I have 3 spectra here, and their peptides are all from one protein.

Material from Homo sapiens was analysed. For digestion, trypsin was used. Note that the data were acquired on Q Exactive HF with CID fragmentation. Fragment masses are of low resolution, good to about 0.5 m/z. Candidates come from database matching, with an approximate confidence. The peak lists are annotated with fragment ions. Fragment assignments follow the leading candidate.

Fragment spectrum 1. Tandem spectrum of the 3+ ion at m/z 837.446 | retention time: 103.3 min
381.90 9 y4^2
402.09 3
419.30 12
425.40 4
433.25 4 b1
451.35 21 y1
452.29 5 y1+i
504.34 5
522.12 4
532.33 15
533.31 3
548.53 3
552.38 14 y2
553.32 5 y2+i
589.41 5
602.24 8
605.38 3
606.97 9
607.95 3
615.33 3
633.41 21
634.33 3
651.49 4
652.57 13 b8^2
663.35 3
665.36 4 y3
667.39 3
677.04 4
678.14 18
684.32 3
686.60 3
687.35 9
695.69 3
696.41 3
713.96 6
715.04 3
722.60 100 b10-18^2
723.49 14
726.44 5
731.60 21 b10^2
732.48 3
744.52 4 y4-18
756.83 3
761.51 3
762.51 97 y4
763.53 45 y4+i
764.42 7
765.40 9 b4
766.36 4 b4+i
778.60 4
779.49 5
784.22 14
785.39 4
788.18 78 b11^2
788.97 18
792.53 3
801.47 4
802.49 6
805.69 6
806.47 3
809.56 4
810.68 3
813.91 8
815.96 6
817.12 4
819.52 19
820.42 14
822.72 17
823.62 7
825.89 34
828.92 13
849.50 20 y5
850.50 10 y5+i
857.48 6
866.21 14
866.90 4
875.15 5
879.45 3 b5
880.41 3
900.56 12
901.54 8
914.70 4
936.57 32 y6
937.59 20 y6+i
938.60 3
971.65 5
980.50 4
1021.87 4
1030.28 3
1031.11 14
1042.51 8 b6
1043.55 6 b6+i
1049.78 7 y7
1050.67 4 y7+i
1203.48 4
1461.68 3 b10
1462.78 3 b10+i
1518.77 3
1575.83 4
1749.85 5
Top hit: [TMTpro]-QQGFNYC[Carbamidomethyl]TSAISSPLTK[TMTpro]
Match probability: 0.99

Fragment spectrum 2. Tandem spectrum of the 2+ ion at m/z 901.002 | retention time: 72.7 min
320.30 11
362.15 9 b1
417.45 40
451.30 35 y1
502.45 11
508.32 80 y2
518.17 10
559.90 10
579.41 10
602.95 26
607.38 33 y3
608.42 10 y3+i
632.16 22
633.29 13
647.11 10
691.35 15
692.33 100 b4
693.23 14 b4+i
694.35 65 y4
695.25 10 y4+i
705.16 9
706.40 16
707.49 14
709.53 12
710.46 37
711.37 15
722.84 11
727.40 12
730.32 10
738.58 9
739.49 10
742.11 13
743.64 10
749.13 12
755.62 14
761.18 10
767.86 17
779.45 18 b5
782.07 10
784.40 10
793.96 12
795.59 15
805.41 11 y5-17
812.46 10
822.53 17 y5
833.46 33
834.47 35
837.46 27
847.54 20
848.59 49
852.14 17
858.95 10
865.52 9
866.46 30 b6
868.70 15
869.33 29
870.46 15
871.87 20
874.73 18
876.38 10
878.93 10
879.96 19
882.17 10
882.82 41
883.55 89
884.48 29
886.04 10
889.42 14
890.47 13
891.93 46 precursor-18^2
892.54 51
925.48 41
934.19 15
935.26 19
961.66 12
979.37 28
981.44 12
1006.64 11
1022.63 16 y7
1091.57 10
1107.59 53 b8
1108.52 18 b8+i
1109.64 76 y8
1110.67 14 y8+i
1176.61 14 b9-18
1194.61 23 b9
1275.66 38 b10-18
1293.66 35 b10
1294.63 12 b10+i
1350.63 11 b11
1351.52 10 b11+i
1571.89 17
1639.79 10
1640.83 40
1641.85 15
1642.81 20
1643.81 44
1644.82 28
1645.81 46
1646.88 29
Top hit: [TMTpro]-GNTDSSLQSVGK[TMTpro]
Match probability: 0.99

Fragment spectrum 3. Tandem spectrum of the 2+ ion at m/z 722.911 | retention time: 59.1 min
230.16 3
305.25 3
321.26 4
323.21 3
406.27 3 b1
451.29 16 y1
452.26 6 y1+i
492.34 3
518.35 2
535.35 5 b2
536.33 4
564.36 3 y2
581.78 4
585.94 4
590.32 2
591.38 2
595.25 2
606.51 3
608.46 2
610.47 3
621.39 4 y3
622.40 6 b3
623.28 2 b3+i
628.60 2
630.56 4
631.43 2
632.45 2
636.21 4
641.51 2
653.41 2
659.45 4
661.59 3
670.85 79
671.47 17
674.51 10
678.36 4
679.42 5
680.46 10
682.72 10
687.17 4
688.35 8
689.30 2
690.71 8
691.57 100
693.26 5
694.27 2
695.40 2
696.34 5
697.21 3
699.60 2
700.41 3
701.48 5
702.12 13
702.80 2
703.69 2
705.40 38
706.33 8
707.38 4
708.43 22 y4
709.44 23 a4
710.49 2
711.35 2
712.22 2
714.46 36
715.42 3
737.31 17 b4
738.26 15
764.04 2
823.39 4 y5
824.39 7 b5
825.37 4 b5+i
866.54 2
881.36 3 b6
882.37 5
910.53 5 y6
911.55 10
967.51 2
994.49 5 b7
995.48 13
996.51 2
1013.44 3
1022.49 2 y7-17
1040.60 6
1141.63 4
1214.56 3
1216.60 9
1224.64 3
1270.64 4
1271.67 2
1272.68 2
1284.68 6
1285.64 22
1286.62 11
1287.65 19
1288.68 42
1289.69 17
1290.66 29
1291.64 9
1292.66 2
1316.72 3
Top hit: [TMTpro]-TESDSGLK[TMTpro]
Match probability: 0.99

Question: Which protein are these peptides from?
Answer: A-kinase anchor protein 13 (AKAP13, Q12802).